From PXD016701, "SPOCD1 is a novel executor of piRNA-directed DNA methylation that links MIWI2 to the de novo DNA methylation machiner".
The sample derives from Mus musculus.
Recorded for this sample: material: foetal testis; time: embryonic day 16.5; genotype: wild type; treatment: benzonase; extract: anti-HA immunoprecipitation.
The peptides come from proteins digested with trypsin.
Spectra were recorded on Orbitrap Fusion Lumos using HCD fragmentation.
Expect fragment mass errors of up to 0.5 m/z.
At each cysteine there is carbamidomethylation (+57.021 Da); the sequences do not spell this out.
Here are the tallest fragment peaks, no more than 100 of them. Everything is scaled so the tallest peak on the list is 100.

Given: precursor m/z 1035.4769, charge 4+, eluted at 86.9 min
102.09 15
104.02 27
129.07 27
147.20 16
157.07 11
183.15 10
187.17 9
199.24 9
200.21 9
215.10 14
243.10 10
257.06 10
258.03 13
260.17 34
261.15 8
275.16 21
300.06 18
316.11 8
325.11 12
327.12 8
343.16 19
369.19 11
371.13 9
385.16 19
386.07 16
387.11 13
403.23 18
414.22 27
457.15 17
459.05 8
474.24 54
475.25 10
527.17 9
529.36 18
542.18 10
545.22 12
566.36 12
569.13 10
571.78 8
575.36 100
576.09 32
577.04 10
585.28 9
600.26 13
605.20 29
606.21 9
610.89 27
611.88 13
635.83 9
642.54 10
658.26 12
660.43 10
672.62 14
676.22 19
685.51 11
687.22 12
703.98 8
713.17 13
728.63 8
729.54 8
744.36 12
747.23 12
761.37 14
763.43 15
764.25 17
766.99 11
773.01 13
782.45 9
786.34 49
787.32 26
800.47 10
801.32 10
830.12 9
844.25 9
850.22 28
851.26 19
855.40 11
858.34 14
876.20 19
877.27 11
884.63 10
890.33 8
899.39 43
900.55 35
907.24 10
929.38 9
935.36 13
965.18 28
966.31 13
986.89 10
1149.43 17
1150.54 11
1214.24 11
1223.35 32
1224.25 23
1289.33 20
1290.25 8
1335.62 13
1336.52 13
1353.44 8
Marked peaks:
104.02	imm M
257.06	y2-H2O
258.03	y2-NH3
275.16	y2
316.11	b6²⁺
385.16	y3-H2O
403.23	y3
414.22	b4
457.15	y4-NH3
474.24	y4
475.25	y4 iso1
571.78	b11²⁺
575.36	y11²⁺
605.20	y5
606.21	y5 iso1
635.83	b12²⁺
658.26	y6-H2O
676.22	y6
687.22	b7
763.43	y7
786.34	b8
787.32	b8 iso1
850.22	y8
851.26	y8 iso1
899.39	b9
1149.43	y11
1150.54	y11 iso1
1223.35	b23²⁺
1335.62	y13
1336.52	y13 iso1
Peptide matches:
  VSKVDTGVILEEGELKDDGEDSEMQVDAPSDSSAMAQQK via the M+1 peak (tentative)
  VSKVDTGVILEEGELKDDGEDSEMQ(deam)VDAPSDSSAMAQQK (speculative)
Either deamidation, or the instrument picked a heavier isotope.
Precursor neutral mass: 4137.878 Da (M+1 peak)